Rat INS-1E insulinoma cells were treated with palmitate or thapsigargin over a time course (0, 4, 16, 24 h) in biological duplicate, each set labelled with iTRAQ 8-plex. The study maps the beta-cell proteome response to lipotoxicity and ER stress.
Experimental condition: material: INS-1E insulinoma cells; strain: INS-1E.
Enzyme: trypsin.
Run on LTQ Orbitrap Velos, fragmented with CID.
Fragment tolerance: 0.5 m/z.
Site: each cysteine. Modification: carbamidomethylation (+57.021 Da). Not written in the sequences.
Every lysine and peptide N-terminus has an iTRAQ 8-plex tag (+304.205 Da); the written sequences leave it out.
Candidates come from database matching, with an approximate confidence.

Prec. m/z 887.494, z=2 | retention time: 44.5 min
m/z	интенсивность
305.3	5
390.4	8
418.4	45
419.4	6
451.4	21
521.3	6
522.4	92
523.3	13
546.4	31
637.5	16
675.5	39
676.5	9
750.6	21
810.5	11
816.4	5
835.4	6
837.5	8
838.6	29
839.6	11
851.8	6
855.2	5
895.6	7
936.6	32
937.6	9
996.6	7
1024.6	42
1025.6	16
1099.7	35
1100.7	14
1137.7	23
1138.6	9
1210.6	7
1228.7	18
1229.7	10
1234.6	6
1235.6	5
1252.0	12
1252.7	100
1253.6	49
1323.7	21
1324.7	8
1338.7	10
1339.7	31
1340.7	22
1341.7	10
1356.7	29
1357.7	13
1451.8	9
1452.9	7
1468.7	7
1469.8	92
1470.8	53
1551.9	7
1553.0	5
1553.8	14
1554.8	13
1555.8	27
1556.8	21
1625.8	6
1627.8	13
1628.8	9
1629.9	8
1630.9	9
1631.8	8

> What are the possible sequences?
IQEYGELDAK
ID confidence: almost certain

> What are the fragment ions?
1252.7 [b(8)], 522.4 [y(2)], 1253.6 [b(8) iso1], 418.4 [b(1)], 1024.6 [b(6)], 675.5 [b(3)], 1099.7 [y(7)], 936.6 [y(6)], 1339.7 [y(9)-NH3], 546.4 [b(2)], 838.6 [b(4)], 1356.7 [y(9)], 1137.7 [b(7)], 1340.7 [y(9)-NH3 iso1], 451.4 [y(1)], 1323.7 [b(9)], 750.6 [y(4)], 1228.7 [y(8)], 637.5 [y(3)], 1025.6 [b(6) iso1], 1100.7 [y(7) iso1], 1357.7 [y(9) iso1], 523.3 [y(2) iso1], 839.6 [b(4) iso1], 810.5 [a(4)], 1338.7 [y(9)-H2O], 1229.7 [y(8) iso1], 676.5 [b(3) iso1], 1138.6 [b(7) iso1], 937.6 [y(6) iso1], 390.4 [a(1)], 1324.7 [b(9) iso1], 1210.6 [y(8)-H2O], 895.6 [b(5)], 996.6 [a(6)], 1234.6 [b(8)-H2O], 419.4 [b(1) iso1]

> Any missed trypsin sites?
Count: 0.

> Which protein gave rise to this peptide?
Protein SDA1 homolog (Sdad1, Q5XIQ5, Rattus norvegicus), residues 464 to 473 (other genes whose proteins hold it: 1).

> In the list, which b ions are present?
b1, b2, b3, b4, b5, b6, b7, b8 and b9.

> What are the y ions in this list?
y1, y2, y3, y4, y6, y7, y8 and y9.